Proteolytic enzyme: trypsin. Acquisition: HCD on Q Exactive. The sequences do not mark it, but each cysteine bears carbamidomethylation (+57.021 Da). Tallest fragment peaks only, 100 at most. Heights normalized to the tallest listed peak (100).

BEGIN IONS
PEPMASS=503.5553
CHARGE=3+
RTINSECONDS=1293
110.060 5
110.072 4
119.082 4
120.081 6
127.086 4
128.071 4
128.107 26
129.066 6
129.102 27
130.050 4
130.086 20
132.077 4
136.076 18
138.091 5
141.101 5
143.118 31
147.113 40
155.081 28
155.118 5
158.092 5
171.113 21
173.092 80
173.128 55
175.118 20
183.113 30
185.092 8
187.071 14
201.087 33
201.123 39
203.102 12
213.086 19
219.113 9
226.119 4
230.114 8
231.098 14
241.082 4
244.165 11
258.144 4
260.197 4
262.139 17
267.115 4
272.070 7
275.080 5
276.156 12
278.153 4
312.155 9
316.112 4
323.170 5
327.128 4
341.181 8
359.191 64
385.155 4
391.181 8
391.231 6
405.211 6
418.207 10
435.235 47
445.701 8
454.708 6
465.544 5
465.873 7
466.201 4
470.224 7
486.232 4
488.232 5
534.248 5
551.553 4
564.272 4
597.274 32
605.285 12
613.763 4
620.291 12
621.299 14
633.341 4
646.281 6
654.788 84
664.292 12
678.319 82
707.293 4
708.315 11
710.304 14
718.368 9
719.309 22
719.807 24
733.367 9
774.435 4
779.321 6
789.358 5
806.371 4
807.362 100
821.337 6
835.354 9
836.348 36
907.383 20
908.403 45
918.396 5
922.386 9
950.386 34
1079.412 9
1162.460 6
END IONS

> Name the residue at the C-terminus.
K (lysine).

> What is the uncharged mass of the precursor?
Take the m/z, subtract 1.00728, multiply what remains by 3, and you get 1507.644 Da.

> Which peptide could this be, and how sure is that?
AEDAREEGYEPDK, very high, 99%

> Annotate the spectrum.
- y1-H2O, 129.102
- y1-NH3, 130.086
- imm. Y, 136.076
- y1, 147.113
- a2, 173.092
- b2, 201.087
- y2, 262.139
- b3, 316.112
- y3-H2O, 341.181
- y3, 359.191
- y4-H2O, 470.224
- internal AREE, 486.232
- y4, 488.232
- y10²⁺, 597.274
- y11-NH3²⁺, 646.281
- y11²⁺, 654.788
- y6, 708.315
- y12-H2O²⁺, 710.304
- y12²⁺, 719.309
- y12²⁺ 13C, 719.807

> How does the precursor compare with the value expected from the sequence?
The expected m/z is 503.5548, making the error +0.9 ppm.